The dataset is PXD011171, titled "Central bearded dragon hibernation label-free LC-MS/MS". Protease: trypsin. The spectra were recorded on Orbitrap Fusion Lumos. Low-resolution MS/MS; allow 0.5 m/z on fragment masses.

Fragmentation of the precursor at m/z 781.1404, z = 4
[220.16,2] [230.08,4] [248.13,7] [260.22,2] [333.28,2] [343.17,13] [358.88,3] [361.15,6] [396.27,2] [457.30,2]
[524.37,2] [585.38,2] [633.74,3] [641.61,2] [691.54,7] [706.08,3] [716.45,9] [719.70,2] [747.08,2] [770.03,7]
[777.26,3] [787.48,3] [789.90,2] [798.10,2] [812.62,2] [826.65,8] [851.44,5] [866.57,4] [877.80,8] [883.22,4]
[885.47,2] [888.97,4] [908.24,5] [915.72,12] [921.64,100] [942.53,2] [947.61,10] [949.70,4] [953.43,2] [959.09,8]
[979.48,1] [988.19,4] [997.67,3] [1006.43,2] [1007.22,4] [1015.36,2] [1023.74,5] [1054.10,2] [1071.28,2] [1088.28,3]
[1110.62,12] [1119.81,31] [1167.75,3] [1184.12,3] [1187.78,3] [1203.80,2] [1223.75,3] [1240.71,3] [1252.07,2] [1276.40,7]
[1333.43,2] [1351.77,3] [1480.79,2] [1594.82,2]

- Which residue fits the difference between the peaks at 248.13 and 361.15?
  Gap: 113.02 | Match: leucine or isoleucine (L/I) | Residue mass: 113.08

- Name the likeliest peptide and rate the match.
  - C(cam)SIPLANKPFVYHNEQIYC(cam)APC(cam)AKKL (prob. 99%)

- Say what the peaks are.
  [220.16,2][a(2)] [230.08,4][?] [248.13,7][b(2)] [260.22,2][y(2)] [333.28,2][?] [343.17,13][b(3)-H2O] [358.88,3][y(6) 2+] [361.15,6][b(3)] [396.27,2][?] [457.30,2][?]
[524.37,2][?] [585.38,2][?] [633.74,3][?] [641.61,2][?] [691.54,7][?] [706.08,3][?] [716.45,9][y(6)] [719.70,2][?] [747.08,2][?] [770.03,7][?]
[777.26,3][?] [787.48,3][y(7)] [789.90,2][?] [798.10,2][?] [812.62,2][b(14)-H2O 2+] [826.65,8][?] [851.44,5][?] [866.57,4][?] [877.80,8][b(15)-NH3 2+] [883.22,4][?]
[885.47,2][?] [888.97,4][?] [908.24,5][?] [915.72,12][?] [921.64,100][?] [942.53,2][?] [947.61,10][y(8)] [949.70,4][?] [953.43,2][?] [959.09,8][?]
[979.48,1][?] [988.19,4][?] [997.67,3][?] [1006.43,2][?] [1007.22,4][?] [1015.36,2][?] [1023.74,5][?] [1054.10,2][?] [1071.28,2][y(17) 2+] [1088.28,3][b(18) 2+]
[1110.62,12][y(9)] [1119.81,31][y(18) 2+] [1167.75,3][?] [1184.12,3][?] [1187.78,3][?] [1203.80,2][?] [1223.75,3][y(10)] [1240.71,3][y(20) 2+] [1252.07,2][b(21) 2+] [1276.40,7][y(21) 2+]
[1333.43,2][?] [1351.77,3][y(11)] [1480.79,2][y(12)] [1594.82,2][y(13)]